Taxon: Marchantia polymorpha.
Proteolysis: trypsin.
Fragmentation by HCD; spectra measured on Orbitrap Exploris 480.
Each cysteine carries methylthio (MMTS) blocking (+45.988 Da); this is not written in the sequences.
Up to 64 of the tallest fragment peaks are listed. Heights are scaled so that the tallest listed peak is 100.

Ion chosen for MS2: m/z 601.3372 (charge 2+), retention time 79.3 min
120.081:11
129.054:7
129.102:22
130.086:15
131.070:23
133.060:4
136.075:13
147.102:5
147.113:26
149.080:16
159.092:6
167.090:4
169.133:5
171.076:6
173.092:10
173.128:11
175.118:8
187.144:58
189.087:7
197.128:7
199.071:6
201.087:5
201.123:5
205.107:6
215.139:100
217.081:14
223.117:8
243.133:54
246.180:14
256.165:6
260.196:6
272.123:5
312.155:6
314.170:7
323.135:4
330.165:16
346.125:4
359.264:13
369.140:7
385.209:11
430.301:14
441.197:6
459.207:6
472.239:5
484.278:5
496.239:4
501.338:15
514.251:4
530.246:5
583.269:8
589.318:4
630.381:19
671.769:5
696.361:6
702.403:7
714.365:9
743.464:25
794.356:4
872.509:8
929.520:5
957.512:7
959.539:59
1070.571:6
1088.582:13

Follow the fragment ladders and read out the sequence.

Neutral mass 1200.660 Da (precursor m/z 601.3372, 2+).

y ladder as read from the C-terminus, with water plus a proton (19.018) as the base:
y1 147.113: +128.095 = K
y2 246.180: +99.067 = V
y3 359.264: +113.084 = L/I
y4 430.301: +71.037 = A
y5 501.338: +71.037 = A
y6 630.381: +129.043 = E
y7 743.464: +113.083 = L/I
y8 872.509: +129.045 = E
y9 959.539: +87.030 = S
y10 1088.582: +129.043 = E
Step from the last y ion to MH+: 113.09 = L/I

Reading from the N-terminal end, the b series starts at a proton (1.007):
b2 243.133: +242.126 = a gap, perhaps E + L/I, or K + N
b3 330.165: +87.032 = S
b4 459.207: +129.042 = E

Assigned peptide LESELEAALVK, theoretical mass 1200.660 Da. These steps cannot tell L from I.

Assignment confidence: very high
Fragment ions: {"147.113": "y1", "246.180": "y2", "359.264": "y3", "430.301": "y4", "501.338": "y5", "630.381": "y6", "743.464": "y7", "872.509": "y8", "959.539": "y9", "1088.582": "y10", "243.133": "b2", "330.165": "b3", "459.207": "b4", "129.102": "y1-18", "130.086": "y1-17", "1070.571": "y10-18", "312.155": "b3-18", "441.197": "b4-18", "215.139": "a2", "173.092": "EA-28 internal", "189.087": "ES-28 internal", "199.071": "ES-18 internal", "201.087": "EA internal", "217.081": "ES internal", "256.165": "AAL internal", "272.123": "EAA internal", "314.170": "LEA internal", "346.125": "ESE internal", "385.209": "LEAA internal"}